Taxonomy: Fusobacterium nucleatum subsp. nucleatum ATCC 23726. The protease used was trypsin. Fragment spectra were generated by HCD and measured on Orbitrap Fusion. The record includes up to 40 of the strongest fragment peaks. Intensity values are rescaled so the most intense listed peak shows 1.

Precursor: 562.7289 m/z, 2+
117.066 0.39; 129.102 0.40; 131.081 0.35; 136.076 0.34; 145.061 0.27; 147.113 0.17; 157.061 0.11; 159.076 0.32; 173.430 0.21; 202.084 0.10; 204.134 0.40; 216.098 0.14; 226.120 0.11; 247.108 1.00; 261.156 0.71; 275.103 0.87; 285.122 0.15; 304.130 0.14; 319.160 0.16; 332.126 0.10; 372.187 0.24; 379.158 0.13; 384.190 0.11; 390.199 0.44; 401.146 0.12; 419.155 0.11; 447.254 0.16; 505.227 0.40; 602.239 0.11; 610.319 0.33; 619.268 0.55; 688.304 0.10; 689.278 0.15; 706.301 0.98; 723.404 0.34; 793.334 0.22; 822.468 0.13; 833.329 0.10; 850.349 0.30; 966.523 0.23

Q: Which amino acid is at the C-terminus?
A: Lysine (K).

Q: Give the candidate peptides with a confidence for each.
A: (pyro)-QYGSSNDEGGK (0.99)

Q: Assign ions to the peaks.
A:
ion	m/z
int(GS-CO)	117.07
y1-H2O	129.10
immonium Y	136.08
int(GS)	145.06
y1	147.11
int(SN)	202.08
y2	204.13
a2	247.11
y3	261.16
b2	275.10
a3	304.13
b3	332.13
y4-H2O	372.19
y4	390.20
b4-H2O	401.15
b4	419.16
y5	505.23
y6-NH3	602.24
y6	619.27
y7-NH3	689.28
y7	706.30
y8	793.33
y9-NH3	833.33
y9	850.35
Probable second peptide in the scan: SAGSVIYKDGK (2+, m/z 562.80): b2 159.08, b3 216.10, y3 319.16, y4 447.25, y5 610.32, y6 723.40, y7 822.47, y9 966.52